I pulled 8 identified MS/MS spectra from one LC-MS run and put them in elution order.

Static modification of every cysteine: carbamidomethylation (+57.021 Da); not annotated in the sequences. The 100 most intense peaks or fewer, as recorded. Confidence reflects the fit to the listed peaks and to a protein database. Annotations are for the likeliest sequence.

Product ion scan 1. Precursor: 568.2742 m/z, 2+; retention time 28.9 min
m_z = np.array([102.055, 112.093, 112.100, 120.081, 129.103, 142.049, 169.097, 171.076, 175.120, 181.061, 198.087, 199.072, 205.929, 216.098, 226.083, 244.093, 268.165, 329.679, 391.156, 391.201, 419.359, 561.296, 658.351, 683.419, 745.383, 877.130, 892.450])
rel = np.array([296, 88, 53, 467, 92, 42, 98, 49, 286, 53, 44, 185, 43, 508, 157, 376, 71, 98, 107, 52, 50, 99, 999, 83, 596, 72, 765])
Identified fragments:
175.120  y1 +R
561.296  y5
658.351  y6 +P
329.679  y6^2
745.383  y7 +S
892.450  y8 +F
244.093  b2 +NE
226.083  b2-18
216.098  a2
169.097  int PA
268.165  int PAV
102.055  Imm-E
120.081  Imm-F
Potential peptides:
#1 NEFSPAVSER	firm

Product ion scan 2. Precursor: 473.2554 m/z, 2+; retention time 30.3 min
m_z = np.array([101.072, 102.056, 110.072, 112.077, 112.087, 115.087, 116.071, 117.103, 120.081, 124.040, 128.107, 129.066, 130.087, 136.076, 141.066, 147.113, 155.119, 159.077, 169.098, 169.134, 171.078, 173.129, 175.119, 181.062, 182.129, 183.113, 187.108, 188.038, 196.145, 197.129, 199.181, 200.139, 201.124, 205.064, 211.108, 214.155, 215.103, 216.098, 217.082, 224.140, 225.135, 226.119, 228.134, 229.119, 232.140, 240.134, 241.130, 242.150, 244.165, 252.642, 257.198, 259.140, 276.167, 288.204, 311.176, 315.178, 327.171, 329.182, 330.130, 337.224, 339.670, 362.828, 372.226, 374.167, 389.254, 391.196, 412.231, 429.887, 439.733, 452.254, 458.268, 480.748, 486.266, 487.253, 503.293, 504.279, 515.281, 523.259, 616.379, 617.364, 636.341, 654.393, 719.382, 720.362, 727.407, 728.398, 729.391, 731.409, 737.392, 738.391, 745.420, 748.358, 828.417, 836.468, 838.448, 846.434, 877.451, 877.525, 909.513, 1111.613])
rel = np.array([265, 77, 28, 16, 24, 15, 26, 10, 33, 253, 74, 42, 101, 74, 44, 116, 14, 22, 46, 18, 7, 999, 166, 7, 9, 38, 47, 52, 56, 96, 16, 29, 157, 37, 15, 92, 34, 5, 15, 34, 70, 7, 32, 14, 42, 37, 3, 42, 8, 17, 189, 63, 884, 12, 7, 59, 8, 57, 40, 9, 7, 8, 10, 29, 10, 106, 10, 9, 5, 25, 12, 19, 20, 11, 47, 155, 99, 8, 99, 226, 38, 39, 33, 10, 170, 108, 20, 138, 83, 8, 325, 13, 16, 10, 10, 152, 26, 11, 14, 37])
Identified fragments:
175.119  y1 +R
288.204  y2 +L
389.254  y3 +T
503.293  y4 +N
616.379  y5 +L
731.409  y6 +D
846.434  y7 +D
215.103  b2 +VD
330.130  b3 +D
372.226  y3-17
486.266  y4-17
828.417  y7-18
187.108  a2
112.087  Imm-R-17
Potential peptides:
#1 VDDLNTLR	good
Probably mixed in: TVQIIDTR, charge 2, m/z 473.27; its peaks: b2 201.124, y2 276.167, b3 329.182, y3 391.196, y4 504.279, y5 617.364, y6 745.420

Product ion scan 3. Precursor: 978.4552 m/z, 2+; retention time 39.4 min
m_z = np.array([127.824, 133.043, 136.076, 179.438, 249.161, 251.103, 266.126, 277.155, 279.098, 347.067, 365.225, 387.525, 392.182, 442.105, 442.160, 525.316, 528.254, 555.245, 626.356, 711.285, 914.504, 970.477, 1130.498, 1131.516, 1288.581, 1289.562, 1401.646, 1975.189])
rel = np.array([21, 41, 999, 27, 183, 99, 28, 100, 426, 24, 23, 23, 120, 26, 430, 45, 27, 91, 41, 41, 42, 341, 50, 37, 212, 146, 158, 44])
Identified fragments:
525.316  y4
626.356  y5 +T
970.477  y8 +PSC
1130.498  y9 +C
1288.581  y11 +SA
1401.646  y12 +I
279.098  b2 +YD
442.160  b3 +Y
555.245  b4 +I
251.103  a2
249.161  int YI-28
266.126  int HQ
277.155  int YI
392.182  int DYI
711.285  int PSCTHQ
133.043  Imm-C(cam)
136.076  Imm-Y
Potential peptides:
#1 YDYIISACPSCTHQLK	firm

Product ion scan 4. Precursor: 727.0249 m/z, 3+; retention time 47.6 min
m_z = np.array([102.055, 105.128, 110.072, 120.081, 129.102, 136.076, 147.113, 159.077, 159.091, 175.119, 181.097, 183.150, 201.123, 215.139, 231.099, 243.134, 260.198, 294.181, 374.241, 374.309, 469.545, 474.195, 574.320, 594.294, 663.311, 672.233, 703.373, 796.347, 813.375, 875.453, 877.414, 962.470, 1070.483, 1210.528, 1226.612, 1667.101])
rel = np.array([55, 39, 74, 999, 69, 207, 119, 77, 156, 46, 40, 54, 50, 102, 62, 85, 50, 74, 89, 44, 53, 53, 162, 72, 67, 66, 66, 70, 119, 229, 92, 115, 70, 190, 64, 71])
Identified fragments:
147.113  y1 +K
260.198  y2 +L
374.241  y3 +N
574.320  y5 +AE
703.373  y6 +E
875.453  y8 +AT
962.470  y9 +S
813.375  b9
129.102  y1-18
796.347  b9-17
102.055  a1
159.077  int TG
201.123  int IS
215.139  int IT
231.099  int TE
120.081  Imm-F
Potential peptides:
#1 EPITGGSGNISGFSATEAENLK	good

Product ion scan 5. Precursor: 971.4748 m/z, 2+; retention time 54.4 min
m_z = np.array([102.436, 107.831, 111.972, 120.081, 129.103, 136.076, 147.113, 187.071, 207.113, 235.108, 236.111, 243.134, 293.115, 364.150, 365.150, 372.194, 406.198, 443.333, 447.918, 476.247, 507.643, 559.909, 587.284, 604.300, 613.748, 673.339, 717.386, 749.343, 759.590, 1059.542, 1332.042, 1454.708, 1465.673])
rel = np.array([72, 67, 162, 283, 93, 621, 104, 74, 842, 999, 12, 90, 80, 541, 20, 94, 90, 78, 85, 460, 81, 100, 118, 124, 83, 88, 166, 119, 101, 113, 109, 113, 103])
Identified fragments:
147.113  y1 +K
476.247  y5
604.300  y6 +Q
717.386  y7 +L
1059.542  y10 +NVE
235.108  b2 +AY
364.150  b3 +E
129.103  y1-18
587.284  y6-17
207.113  a2
243.134  int EL
293.115  int YE
406.198  int YEL
120.081  Imm-F
136.076  Imm-Y
236.111  b2+i
365.150  b3+i
Potential peptides:
#1 AYELFMQNVELQGGNTK	good

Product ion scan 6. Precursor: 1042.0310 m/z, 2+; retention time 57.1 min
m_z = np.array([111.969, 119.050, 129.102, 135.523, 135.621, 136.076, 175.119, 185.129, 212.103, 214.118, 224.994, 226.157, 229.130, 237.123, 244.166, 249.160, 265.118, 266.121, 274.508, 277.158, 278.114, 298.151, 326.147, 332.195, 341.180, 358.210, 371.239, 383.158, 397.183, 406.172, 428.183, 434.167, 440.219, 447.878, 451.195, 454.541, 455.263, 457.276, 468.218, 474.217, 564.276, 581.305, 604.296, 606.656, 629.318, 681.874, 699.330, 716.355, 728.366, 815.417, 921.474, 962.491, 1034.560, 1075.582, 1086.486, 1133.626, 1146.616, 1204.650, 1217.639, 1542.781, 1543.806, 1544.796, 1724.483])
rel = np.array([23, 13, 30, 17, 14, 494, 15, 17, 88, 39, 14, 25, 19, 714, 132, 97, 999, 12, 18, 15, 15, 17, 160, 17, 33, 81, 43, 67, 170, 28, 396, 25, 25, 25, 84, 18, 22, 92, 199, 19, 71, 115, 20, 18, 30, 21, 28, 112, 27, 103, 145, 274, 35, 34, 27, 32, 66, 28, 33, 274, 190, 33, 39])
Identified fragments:
244.166  y2 +PK
358.210  y3 +N
457.276  y4 +V
629.318  y6 +GD
716.355  y7 +S
815.417  y8 +V
962.491  y9 +F
1075.582  y10 +I
1146.616  y11 +A
1217.639  y12 +A
1542.781  y15 +PNN
265.118  b2 +TY
428.183  b3 +Y
129.102  y1-18
341.180  y3-17
699.330  y7-17
237.123  a2
185.129  int AI
212.103  int PN
214.118  int VN
326.147  int PNN
332.195  int AIF
397.183  int PNNA
440.219  int YYI
468.218  int PNNAA
581.305  int PNNAAI
136.076  Imm-Y
266.121  b2+i
Potential peptides:
#1 TYYIPNNAAIFVSGDVNPK	firm

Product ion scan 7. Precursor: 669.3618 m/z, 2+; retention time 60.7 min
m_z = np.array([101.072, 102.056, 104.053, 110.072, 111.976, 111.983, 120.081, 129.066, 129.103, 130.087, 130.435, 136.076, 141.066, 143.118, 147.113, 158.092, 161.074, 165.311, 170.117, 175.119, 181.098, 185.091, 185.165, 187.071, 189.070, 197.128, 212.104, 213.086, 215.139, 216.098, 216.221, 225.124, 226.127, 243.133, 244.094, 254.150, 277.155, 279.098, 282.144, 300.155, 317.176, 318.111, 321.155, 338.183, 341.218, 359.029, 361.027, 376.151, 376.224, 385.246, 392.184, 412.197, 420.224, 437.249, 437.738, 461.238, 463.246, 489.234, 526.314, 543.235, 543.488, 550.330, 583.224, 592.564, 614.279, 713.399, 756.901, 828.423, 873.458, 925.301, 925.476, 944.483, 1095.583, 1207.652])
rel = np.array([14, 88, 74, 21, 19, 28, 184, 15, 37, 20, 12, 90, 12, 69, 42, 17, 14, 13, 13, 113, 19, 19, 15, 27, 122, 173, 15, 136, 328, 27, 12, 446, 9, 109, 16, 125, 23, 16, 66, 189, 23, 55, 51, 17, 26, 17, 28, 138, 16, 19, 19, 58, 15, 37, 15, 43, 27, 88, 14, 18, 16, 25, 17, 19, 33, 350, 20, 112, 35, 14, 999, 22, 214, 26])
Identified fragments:
175.119  y1 +R
338.183  y2 +Y
437.249  y3 +V
550.330  y4 +L
713.399  y5 +Y
828.423  y6 +D
925.476  y7 +P
463.246  y7^2
1095.583  y9 +GL
243.133  b2 +EL
300.155  b3 +G
158.092  y1-17
321.155  y2-17
420.224  y3-17
225.124  b2-18
282.144  b3-18
102.056  a1
215.139  a2
185.091  int PD-28
213.086  int PD
277.155  int YL
279.098  int DY
376.151  int PDY
376.224  int YLV
392.184  int DYL
489.234  int LPDY
136.076  Imm-Y
226.127  b2-18+i
Potential peptides:
#1 ELGLPDYLVYR	firm

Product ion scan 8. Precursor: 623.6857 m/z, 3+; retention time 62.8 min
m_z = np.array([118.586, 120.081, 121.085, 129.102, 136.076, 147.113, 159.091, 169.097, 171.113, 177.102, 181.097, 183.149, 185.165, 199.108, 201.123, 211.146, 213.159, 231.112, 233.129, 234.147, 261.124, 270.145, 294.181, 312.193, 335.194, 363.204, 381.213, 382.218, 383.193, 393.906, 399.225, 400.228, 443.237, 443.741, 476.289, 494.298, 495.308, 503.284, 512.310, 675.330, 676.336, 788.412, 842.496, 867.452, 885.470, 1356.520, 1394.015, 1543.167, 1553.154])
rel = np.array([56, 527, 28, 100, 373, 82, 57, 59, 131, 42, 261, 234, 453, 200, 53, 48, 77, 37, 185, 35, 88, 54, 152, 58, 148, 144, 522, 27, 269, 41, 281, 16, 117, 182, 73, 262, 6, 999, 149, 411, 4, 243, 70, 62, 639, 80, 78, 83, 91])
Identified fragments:
147.113  y1 +K
234.147  y2 +S
335.194  y3 +T
503.284  y5 +PA
675.330  y7 +GD
788.412  y8 +L
885.470  y9 +P
443.237  y9^2
213.159  b2 +IV
129.102  y1-18
867.452  y9-18
185.165  a2
169.097  int PA
171.113  int LG
181.097  int PT-18
183.149  int IP-28
199.108  int PT
201.123  int IS
211.146  int IP
233.129  int PY-28
261.124  int PY
270.145  int PAT
294.181  int PTI-18
312.193  int PTI
383.193  int PLGD
399.225  int PTIS
512.310  int PTISI
136.076  Imm-Y
400.228  int PTIS+i
676.336  y7+i
Potential peptides:
#1 IVPTISIPYPLGDPATSK	good

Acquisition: Conditions of this sample: organism: Treponema pedis; material: cell pellet. The proteins underwent trypsin digestion. Acquisition was done on Q Exactive.